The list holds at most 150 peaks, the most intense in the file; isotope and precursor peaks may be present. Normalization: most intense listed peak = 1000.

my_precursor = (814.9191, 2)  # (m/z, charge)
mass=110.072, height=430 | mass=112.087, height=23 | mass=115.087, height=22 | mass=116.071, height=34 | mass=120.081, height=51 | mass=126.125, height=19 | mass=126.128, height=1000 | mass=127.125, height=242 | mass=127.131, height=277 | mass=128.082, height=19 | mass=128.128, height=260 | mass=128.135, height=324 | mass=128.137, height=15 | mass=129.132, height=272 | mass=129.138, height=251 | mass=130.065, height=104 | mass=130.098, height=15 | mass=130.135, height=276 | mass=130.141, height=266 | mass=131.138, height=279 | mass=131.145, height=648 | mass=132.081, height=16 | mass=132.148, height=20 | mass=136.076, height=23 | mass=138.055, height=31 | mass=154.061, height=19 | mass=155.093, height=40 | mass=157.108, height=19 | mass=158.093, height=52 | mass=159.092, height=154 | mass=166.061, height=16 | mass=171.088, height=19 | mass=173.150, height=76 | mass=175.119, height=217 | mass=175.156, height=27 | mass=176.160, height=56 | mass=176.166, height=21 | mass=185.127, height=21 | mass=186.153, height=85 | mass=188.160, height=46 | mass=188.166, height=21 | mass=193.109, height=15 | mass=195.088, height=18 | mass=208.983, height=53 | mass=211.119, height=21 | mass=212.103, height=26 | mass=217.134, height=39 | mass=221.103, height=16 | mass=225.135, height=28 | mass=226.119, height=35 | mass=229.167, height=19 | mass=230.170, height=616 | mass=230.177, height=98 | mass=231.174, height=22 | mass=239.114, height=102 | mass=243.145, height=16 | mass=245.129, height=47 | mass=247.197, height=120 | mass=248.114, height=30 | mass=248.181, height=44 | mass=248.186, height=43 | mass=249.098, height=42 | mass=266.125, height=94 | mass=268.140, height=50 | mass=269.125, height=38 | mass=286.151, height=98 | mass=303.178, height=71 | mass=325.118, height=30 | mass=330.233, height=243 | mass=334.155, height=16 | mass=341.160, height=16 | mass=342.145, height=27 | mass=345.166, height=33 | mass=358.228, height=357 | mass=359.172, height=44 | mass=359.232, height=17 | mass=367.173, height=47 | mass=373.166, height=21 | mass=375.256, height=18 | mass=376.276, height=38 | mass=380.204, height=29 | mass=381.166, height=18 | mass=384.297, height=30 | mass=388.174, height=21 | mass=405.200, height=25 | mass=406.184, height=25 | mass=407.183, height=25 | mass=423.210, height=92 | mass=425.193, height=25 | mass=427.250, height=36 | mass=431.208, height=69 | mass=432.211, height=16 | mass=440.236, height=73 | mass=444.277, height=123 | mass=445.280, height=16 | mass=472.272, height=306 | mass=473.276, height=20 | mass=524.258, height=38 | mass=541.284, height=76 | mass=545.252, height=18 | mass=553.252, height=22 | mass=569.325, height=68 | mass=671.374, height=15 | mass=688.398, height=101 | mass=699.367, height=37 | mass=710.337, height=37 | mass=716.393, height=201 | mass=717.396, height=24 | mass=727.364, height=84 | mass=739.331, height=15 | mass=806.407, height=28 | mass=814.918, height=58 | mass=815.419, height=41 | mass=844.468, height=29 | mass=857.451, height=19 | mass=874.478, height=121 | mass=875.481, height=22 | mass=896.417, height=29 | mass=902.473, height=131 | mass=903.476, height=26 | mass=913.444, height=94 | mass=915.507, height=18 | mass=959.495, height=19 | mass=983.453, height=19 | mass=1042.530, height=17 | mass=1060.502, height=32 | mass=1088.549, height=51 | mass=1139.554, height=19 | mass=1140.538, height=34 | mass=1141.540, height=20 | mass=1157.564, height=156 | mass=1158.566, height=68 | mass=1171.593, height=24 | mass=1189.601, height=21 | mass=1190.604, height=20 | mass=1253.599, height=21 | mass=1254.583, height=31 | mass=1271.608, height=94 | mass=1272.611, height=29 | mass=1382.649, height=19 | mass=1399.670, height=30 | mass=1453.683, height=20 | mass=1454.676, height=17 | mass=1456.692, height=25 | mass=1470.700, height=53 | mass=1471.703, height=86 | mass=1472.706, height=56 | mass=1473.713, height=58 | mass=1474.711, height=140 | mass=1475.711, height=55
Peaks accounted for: y1 at 175.12; y2 at 303.18; y3 at 440.24; y4 at 541.28; y5 at 727.36; y6 at 913.44; y7 at 1060.50; y8 at 1157.56; y9 at 1271.61; b1 at 358.23; b2 at 472.27; b3 at 569.33; b4 at 716.39; b5 at 902.47; b6 at 1088.55; b7 at 1189.60; y1-H2O at 157.11; y1-NH3 at 158.09; y2-NH3 at 286.15; y3-NH3 at 423.21; y4-NH3 at 524.26; y5-NH3 at 710.34; y6-NH3 at 896.42; y8-H2O at 1139.55; y8-NH3 at 1140.54; y9-H2O at 1253.60; y9-NH3 at 1254.58; b4-NH3 at 699.37; b7-H2O at 1171.59; a1 at 330.23; a2 at 444.28; a4 at 688.40; a5 at 874.48; precursor-NH3++ at 806.41; precursor++ at 814.92; internal TH-CO at 211.12; internal NP at 212.10; internal PF-CO at 217.13; internal TH-H2O at 221.10; internal TH at 239.11; internal PF at 245.13; internal HQ at 266.13; internal FW at 334.16; internal NPF at 359.17; internal THQ at 367.17; internal WW at 373.17; internal WTH-H2O at 407.18; internal WTH at 425.19; internal PFW at 431.21; internal NPFW at 545.25; internal WTHQ at 553.25; imm H at 110.07; imm R-NH3 at 112.09; imm F at 120.08; imm W at 159.09; whole tag at 230.17; reporter ion at 126.13; reporter ion at 126.13; reporter ion at 127.13; reporter ion at 127.13; reporter ion at 128.13; reporter ion at 128.14; reporter ion at 128.14; reporter ion at 129.13; reporter ion at 129.14; reporter ion at 130.14; reporter ion at 130.14; reporter ion at 131.14; reporter ion at 131.15; reporter ion 13C at 132.15; whole tag 13C at 231.17; b1 13C at 359.23; internal PFW 13C at 432.21; a2 13C at 445.28; b2 13C at 473.28; b4 13C at 717.40; precursor++ 13C at 815.42; a5 13C at 875.48; b5 13C at 903.48; y8-NH3 13C at 1141.54; y8 13C at 1158.57; b7 13C at 1190.60; y9 13C at 1272.61
What it could be:
1) (+229.16)-QNPFWWTHQR (0.99)
Mods: a TMT 6/10/11-plex tag on the N-terminus
Elemental formula: C74[13C]4H106N21[15N]O17
Mass error: +1.6 ppm
Matched intensity: 80%
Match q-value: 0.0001
Protein match: Pre-mRNA-processing-splicing factor 8 (PRPF8, Q6P2Q9)
Position in protein: 1450-1459
Taxon: Homo sapiens
Precursor neutral mass: 1627.824 Da

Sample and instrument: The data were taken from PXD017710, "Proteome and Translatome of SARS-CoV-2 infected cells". This one is from Homo sapiens. Sample conditions: run type: fraction series; material: cells; fraction: 8. Digested with trypsin. Instrument used: Q Exactive HF. Fragmentation used: HCD.